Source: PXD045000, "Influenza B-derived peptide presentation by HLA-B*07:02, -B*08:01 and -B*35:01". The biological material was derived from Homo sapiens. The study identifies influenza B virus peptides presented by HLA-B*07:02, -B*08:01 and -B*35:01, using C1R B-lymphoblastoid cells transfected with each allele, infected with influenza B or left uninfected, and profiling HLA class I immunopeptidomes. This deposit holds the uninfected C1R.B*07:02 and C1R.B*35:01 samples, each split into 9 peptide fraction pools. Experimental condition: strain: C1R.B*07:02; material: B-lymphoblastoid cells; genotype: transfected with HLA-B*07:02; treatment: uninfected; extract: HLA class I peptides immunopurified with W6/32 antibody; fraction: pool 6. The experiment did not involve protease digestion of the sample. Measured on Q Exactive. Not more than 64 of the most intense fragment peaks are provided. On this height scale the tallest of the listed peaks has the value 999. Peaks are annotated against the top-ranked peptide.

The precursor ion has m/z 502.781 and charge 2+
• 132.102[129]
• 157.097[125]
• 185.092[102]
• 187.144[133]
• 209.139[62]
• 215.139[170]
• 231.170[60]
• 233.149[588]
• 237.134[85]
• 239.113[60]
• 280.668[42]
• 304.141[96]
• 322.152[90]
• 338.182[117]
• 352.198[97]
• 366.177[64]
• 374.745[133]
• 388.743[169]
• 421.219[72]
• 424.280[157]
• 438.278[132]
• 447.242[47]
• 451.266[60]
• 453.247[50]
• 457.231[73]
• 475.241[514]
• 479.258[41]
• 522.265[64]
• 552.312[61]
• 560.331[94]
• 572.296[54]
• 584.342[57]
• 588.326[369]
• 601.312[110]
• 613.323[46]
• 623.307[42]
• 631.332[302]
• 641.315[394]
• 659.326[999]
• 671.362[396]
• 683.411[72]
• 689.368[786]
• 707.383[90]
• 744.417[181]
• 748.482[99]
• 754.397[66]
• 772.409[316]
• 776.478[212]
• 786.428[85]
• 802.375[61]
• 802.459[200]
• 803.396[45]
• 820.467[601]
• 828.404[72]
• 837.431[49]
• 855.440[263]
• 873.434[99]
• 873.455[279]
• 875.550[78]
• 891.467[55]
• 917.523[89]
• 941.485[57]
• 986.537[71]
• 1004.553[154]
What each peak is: 132.102: y1 | 157.097: a2 | 185.092: b2 | 209.139: int(HV-CO) | 215.139: y2-H2O | 233.149: y2 | 237.134: int(HV) | 239.113: int(TH) | 304.141: b3-H2O | 322.152: b3 | 338.182: int(HVT) | 352.198: int(THI) | 421.219: b4 | 451.266: int(VTHI) | 453.247: int(THIT) | 475.241: int(HVTH) | 522.265: b5 | 572.296: int(PHVTH) | 584.342: y5 | 631.332: a6 | 641.315: b6-H2O | 659.326: b6 | 683.411: y6 | 744.417: a7 | 754.397: b7-H2O | 772.409: b7 | 802.459: y7-H2O | 820.467: y7 | 855.440: b8-H2O | 873.455: b8 | 917.523: y8 | 1004.553: p
Sequences that fit: {"SPHVTHITI": "99%"}
Chemical formula: C45H73N13O13 | Calculated monoisotopic mass: 1003.5451 Da | Backbone bonds with an ion: 8 of 8 | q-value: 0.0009 | Species: Homo sapiens | Precursor neutral mass: 1003.547 Da | Order not shown by the fragments: none